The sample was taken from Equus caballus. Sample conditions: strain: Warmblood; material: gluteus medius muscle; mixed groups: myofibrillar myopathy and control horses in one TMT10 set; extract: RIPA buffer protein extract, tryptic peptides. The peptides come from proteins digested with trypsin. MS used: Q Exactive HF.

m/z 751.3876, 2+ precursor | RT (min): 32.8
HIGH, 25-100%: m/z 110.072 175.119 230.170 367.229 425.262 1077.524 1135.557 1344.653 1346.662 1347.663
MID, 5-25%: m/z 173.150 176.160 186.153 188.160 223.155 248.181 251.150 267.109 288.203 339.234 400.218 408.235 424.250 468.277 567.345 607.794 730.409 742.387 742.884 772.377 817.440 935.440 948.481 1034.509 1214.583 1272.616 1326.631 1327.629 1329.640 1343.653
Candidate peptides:
1) (+229.16)-HTVYSMEHIR: near certain, 99%
Chemical formula: C63[13C]4H105N18[15N]O18S; Error: -6.9 ppm; Intensity explained: 72%; Backbone bonds with an ion: 9 of 9; Source protein: Actinin alpha 3 (ACTN3, E7D103); Position in protein: 720-729; Protein's organism: Equus caballus
Peaks accounted for: imm(H) (110.07); y1 (175.12); HI-CO internal (223.16); tag ion (230.17); HI internal (251.15); EH internal (267.11); y2 (288.20); a1 (339.23); b1 (367.23); b5-H2O++ (400.22); y3-NH3 (408.24); y3 (425.26); b2 (468.28); b3 (567.35); b8++ (607.79); b4 (730.41); prec-H2O++ (742.39); prec-NH3++ (742.88); y6 (772.38); b5 (817.44); y7 (935.44); b6 (948.48); y8 (1034.51); b7 (1077.52); y9 (1135.56); b8 (1214.58)